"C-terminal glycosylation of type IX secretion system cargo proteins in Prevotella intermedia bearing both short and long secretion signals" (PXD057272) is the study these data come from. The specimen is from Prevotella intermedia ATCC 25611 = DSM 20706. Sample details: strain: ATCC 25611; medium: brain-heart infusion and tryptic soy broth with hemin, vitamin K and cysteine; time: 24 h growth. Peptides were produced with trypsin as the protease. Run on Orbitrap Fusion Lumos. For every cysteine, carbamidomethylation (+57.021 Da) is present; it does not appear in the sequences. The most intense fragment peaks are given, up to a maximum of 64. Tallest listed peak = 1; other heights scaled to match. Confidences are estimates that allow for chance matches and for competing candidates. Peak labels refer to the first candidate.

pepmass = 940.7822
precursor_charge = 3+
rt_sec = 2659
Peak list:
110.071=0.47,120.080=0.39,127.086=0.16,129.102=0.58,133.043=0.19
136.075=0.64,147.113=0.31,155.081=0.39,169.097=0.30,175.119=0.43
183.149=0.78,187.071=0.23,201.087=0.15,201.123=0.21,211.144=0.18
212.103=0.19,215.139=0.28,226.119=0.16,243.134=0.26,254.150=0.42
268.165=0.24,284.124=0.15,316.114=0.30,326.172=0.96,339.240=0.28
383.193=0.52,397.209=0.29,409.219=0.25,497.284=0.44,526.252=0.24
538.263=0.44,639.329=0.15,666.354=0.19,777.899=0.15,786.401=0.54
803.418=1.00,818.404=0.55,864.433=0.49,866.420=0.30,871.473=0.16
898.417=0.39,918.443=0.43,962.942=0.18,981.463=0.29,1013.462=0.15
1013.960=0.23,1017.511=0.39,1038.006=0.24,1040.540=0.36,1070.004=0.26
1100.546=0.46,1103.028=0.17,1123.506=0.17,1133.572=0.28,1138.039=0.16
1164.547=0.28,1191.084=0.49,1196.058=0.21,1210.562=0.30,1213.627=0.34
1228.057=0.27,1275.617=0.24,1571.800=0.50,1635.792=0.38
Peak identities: y(1) = 175.119, y(3) = 409.219, y(4) = 538.263, y(5) = 666.354, y(6) = 803.418, y(7) = 918.443, y(8) = 1017.511, y(9) = 1164.547, y(13) = 1635.792, y(13)²⁺ = 818.404, y(14)²⁺ = 898.417, y(15)²⁺ = 962.942, y(16)²⁺ = 1013.462, y(17)²⁺ = 1070.004, b(3) = 254.150, y(9)-CH4SO = 1100.546, y(10)-CH4SO = 1213.627, y(13)-CH4SO = 1571.800, y(13)-CH4SO²⁺ = 786.401, y(14)-CH4SO²⁺ = 866.420, y(16)-CH4SO²⁺ = 981.463, y(17)-CH4SO²⁺ = 1038.006, a(2) = 129.102, int(GPL) = 268.165, int(DAE) = 316.114, int(PLD) = 326.172, int(GPLD) = 383.193, int(PLDA) = 397.209, int(PLDAE) = 526.252, H immonium = 110.071, F immonium = 120.080, C(cam) immonium = 133.043, y(16)²⁺ iso1 = 1013.960
Rank 1: VGPLDAELTECPNFLM[Oxidation]VDHKEFSR 99%
Modified residues: oxidation on M16
Theoretical neutral mass: 2819.3259 Da
Precursor error: -0.4 ppm
Bonds covered: 14 of 23
Protein match: Uncharacterized protein (CUB97_09355, A0A2M8MBF3)
Taxon: Prevotella intermedia
Neutral mass: 2819.325 Da
Order not fixed by the main ion series: V1-P3, L4-E7, P12-L15, F22-S23